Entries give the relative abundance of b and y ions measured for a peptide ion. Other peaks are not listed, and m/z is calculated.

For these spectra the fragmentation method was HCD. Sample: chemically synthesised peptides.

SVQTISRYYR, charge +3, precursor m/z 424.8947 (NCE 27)
175.119|20 = y1
187.108|70 = b2
372.693|30 = y5^2
429.235|30 = y6^2
479.759|200 = y7^2
501.246|10 = y3
543.788|999 = y8^2
593.322|30 = y9^2

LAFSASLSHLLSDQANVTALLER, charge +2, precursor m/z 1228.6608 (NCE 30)
175.119|230 = y1
304.162|154 = y2
417.246|154 = y3
530.330|154 = y4
601.367|230 = y5
702.414|307 = y6
840.457|307 = y15^2
883.973|154 = y16^2
914.473|384 = b9
915.526|230 = y8
940.515|154 = y17^2
984.031|307 = y18^2
986.563|154 = y9
1019.550|154 = y19^2
1027.557|768 = b10
1063.066|154 = y20^2
1114.621|615 = y10
1136.600|230 = y21^2
1140.641|461 = b11
1172.119|154 = y22^2
1316.680|999 = y12
1342.700|230 = b13
1429.765|922 = y13
1542.849|615 = y14
1679.907|384 = y15
1766.940|230 = y16

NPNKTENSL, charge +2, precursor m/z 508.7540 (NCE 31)
132.102|689 = y1
212.103|310 = b2
219.134|889 = y2
326.146|80 = b3
333.177|90 = y3
451.733|999 = y8^2
454.241|80 = b4
462.219|220 = y4
555.289|50 = b5
684.331|270 = b6
691.362|240 = y6
798.374|220 = b7
805.405|470 = y7
885.406|160 = b8
902.458|170 = y8

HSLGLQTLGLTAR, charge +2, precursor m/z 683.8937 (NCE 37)
175.119|350 = y1
225.098|999 = b2
246.156|70 = y2
338.182|80 = b3
347.204|30 = y3
395.204|100 = b4
508.288|80 = b5
517.309|190 = y5
630.393|140 = y6
731.441|230 = y7
737.394|40 = b7
859.500|250 = y8
907.500|30 = b9
972.584|110 = y9
1029.605|719 = y10
1142.689|689 = y11
1229.721|719 = y12